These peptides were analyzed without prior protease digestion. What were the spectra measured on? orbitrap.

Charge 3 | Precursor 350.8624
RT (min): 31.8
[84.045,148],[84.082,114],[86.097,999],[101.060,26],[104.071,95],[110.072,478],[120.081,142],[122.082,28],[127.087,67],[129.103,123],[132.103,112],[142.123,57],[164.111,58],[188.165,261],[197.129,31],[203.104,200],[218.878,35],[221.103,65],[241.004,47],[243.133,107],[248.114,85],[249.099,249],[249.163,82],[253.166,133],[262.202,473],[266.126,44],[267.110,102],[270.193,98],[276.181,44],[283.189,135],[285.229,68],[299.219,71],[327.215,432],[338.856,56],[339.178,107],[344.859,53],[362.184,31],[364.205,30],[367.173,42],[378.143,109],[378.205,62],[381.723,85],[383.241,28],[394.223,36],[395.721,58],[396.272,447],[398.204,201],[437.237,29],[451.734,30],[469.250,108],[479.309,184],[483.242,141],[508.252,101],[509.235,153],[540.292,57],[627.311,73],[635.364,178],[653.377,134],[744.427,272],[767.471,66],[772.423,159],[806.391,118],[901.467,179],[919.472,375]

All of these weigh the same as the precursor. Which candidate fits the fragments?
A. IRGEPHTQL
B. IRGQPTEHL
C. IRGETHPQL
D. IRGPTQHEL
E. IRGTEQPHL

Candidate D, IRGPTQHEL.

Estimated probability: 0.99
Interpreted peaks:
| m/z | ion |
|---|---|
| 132.10 | y1 |
| 398.20 | y3 |
| 627.31 | y5 |
| 469.25 | y8++ |
| 270.19 | b2 |
| 327.22 | b3 |
| 164.11 | b3++ |
| 653.38 | b6 |
| 395.72 | b7++ |
| 919.47 | b8 |
| 243.13 | y2-H2O |
| 508.25 | y4-H2O |
| 509.24 | y4-NH3 |
| 253.17 | b2-NH3 |
| 127.09 | b2-NH3++ |
| 635.36 | b6-H2O |
| 772.42 | b7-H2O |
| 901.47 | b8-H2O |
| 451.73 | b8-NH3++ |
| 299.22 | a3 |
| 344.86 | parent-H2O+++ |
| 249.10 | int(HE-H2O) |
| 266.13 | int(QH) |
| 267.11 | int(HE) |
| 367.17 | int(TQH) |
| 84.05 | imm(E-H2O) |
| 86.10 | imm(L/I) |
| 110.07 | imm(H) |